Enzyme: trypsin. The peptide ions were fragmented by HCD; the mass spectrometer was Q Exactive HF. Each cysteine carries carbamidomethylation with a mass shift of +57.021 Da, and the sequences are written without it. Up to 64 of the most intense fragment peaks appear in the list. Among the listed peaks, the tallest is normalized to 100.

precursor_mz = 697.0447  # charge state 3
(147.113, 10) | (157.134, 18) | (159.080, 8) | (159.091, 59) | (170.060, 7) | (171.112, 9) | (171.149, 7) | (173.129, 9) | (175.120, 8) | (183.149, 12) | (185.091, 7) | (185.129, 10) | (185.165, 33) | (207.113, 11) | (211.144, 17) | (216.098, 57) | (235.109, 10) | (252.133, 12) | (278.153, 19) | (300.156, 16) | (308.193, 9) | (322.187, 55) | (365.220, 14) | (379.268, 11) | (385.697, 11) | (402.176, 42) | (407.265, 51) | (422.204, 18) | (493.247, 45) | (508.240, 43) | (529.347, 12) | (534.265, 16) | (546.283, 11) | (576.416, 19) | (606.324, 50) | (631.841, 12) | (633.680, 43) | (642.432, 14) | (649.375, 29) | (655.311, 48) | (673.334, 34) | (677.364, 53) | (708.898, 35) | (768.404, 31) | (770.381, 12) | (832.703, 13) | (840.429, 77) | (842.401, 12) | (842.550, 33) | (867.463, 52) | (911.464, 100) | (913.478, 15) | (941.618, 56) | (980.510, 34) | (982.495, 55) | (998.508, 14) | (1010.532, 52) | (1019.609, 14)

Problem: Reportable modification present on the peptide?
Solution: No, none.

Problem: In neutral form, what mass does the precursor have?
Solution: It comes to 2088.112 Da, via (m/z − 1.00728) × 3.

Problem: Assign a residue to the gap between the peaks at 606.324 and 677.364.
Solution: Peak-to-peak difference 71.040; matches alanine (A), residue mass 71.037.

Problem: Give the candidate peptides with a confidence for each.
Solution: TNWLASPPLVVAYALAGSMK (confidence 0.99)

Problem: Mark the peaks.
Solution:
911.464 y9
840.429 y8
159.091 immonium W
216.098 b2
677.364 y7
1010.532 y10
407.265 int. PPLV
606.324 y6
655.311 b6-H2O
493.247 y5
402.176 b3
708.898 y14^2
980.510 b9
673.334 b6
278.153 y2
422.204 y4
157.134 int. LA-CO
211.144 int. PL
770.381 b7
183.149 int. PL-CO
207.113 int. AY-CO
147.113 y1
235.109 int. AY
185.129 int. LA
171.112 int. VA
185.091 int. SP

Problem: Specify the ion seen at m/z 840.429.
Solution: The peak at m/z 840.429 belongs to y8, i.e. the last 8 residues (YALAGSMK), charge 1+.